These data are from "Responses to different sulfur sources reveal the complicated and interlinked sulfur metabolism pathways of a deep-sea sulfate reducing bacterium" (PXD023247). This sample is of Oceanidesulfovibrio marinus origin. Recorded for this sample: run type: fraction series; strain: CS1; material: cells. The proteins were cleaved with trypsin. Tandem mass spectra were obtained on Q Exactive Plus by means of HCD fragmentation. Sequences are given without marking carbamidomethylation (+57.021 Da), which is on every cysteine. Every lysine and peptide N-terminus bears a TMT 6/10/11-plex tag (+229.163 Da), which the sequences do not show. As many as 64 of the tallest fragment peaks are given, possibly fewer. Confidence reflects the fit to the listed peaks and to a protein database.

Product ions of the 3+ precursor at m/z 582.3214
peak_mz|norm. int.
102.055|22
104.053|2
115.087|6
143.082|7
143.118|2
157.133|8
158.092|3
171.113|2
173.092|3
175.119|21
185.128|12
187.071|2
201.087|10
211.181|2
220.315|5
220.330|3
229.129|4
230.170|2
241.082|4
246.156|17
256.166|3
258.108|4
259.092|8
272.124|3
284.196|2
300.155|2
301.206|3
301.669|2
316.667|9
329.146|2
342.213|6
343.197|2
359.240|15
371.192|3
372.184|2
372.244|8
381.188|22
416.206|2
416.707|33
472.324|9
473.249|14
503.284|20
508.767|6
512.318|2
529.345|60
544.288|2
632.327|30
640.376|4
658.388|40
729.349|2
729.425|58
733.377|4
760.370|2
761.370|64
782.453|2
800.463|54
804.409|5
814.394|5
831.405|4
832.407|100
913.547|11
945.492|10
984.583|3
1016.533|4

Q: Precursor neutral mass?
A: 1743.942 Da, found by subtracting 1.00728 from the m/z and multiplying the difference by 3.

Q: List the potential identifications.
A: AAMEEALAAEGILAR (confidence 99%)

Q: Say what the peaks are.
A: 102.055 is imm. E, 104.053 is imm. M, 115.087 is internal-AA-CO, 143.082 is internal-AA, 143.118 is internal-GI-CO, 157.133 is internal-AL-CO, 158.092 is y1-NH3, 171.113 is internal-GI, 173.092 is internal-EA-CO, 175.119 is y1, 185.128 is internal-AL, 187.071 is internal-EG, 201.087 is internal-EA, 229.129 is y2-NH3, 230.170 is intact tag, 241.082 is internal-EE-H2O, 246.156 is y2, 256.166 is internal-ALA, 258.108 is internal-AEG, 259.092 is internal-EE, 272.124 is internal-AAE, 284.196 is internal-GIL, 300.155 is internal-EGI, 301.206 is b1, 329.146 is internal-AAEG, 342.213 is y3-NH3, 359.240 is y3, 371.192 is internal-AEGI, 372.244 is b2, 472.324 is y4, 503.284 is b3, 512.318 is y5-NH3, 529.345 is y5, 632.327 is b4, 640.376 is y6-H2O, 658.388 is y6, 729.425 is y7, 733.377 is a5, 761.370 is b5, 782.453 is y8-H2O, 800.463 is y8, 804.409 is a6, 814.394 is b6-H2O, 832.407 is b6, 913.547 is y9, 945.492 is b7, 984.583 is y10, 1016.533 is b8

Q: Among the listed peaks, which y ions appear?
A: y1, y2, y3, y4, y5, y6, y7, y8, y9 and y10.

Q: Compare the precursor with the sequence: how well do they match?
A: Against the calculated m/z of 582.3203, the error is +1.8 ppm.

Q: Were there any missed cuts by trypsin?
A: Missed cleavages: none.

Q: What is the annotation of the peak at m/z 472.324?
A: The signal at m/z 472.324 corresponds to y4, namely the last 4 residues (ILAR), charge 1+.